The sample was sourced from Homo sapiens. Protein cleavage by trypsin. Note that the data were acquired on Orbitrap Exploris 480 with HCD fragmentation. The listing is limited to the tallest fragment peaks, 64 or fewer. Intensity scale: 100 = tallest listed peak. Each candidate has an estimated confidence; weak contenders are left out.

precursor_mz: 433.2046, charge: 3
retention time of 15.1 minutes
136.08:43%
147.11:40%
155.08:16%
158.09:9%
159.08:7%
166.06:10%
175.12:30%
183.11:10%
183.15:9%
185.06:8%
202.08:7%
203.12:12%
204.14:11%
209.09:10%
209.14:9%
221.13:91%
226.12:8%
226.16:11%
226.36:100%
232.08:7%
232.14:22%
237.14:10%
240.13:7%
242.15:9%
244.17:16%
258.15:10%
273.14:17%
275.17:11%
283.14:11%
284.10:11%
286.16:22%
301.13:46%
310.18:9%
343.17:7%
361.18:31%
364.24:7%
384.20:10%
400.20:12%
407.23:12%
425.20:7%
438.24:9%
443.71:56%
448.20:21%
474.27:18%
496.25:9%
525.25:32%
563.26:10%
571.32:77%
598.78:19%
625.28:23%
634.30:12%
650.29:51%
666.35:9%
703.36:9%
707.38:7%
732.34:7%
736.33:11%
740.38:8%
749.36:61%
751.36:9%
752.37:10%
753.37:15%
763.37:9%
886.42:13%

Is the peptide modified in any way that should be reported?
Yes. Mods: carbamidomethylation on C7.

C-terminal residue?
Residue: lysine (K).

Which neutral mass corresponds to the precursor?
In daltons, 1296.592, from (m/z − 1.00728) × 3.

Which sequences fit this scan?
TFYHVSC(cam)QQK, probability 99%

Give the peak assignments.
221.13,a2
749.36,y6
443.71,y7++
650.29,y5
136.08,Y immonium
147.11,y1
525.25,y8++
448.20,b7++
598.78,y9++
886.42,y7
400.20,int. YHV
275.17,y2
563.26,y4
258.15,y2-NH3
732.34,y6-NH3

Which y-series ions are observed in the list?
y1, y2, y4, y5, y6, y7, y8 and y9.

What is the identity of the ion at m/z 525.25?
Identity of m/z 525.25: y8++ - the last 8 residues (YHVSCQQK), charge 2+.

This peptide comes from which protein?
Dedicator of cytokinesis protein 7 (DOCK7, Q96N67), residues 649 to 658.

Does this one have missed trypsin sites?
No, none.